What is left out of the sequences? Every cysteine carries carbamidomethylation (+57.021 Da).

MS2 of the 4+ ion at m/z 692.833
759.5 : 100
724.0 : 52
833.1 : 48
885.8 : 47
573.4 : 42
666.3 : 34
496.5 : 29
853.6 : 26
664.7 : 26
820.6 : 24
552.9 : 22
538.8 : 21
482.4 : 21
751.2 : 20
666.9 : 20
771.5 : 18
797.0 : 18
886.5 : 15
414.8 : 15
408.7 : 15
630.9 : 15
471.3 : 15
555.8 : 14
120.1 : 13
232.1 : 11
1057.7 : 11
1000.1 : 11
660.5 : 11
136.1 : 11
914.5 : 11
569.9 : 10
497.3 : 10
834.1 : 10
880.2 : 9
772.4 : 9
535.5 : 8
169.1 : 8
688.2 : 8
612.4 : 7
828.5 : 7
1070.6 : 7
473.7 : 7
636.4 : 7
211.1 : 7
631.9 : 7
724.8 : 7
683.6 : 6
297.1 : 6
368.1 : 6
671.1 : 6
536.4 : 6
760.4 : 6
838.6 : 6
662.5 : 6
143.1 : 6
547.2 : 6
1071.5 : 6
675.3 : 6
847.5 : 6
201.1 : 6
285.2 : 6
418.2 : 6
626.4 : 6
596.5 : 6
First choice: IPVAHHDGNYFADADTLDRLEGEGR [0.99]
Molecular formula: C119H178N36O41
Theoretical neutral mass: 2767.2950 Da
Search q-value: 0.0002
Protein: Phosphoribosylformylglycinamidine synthase subunit PurQ (purQ, A0A7Y7QV84)
Location: 139-163
Observed mass: 2767.303 Da
Stretches of unproven order: G8-N9, T16-D18, G22-E23, G24-R25
Peak annotations: 120.1 = immonium F; 136.1 = immonium Y; 211.1 = b2; 232.1 = y2; 408.7 = y7²⁺; 418.2 = y4; 471.3 = b9²⁺; 547.2 = y5; 552.9 = b10²⁺; 555.8 = y15³⁺; 573.4 = y10²⁺; 626.4 = b11²⁺; 630.9 = y11²⁺; 660.5 = y6; 666.3 = y12²⁺; 724.0 = y13²⁺; 759.5 = y14²⁺; 797.0 = y21³⁺; 820.6 = y22³⁺; 833.1 = y15²⁺; 885.8 = y24³⁺; 914.5 = y16²⁺ or y8-NH3; 1000.1 = y18²⁺; 1057.7 = y19²⁺

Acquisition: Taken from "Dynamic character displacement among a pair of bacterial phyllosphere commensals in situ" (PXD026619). Organisms in this study: Rhizobium sp. Leaf68 and Sphingomonas sp. Leaf257. The sample was digested using trypsin. The mass spectrometer used was Orbitrap Fusion, with HCD as the fragmentation method. Fragments were measured at unit resolution, so match them within 0.5 m/z.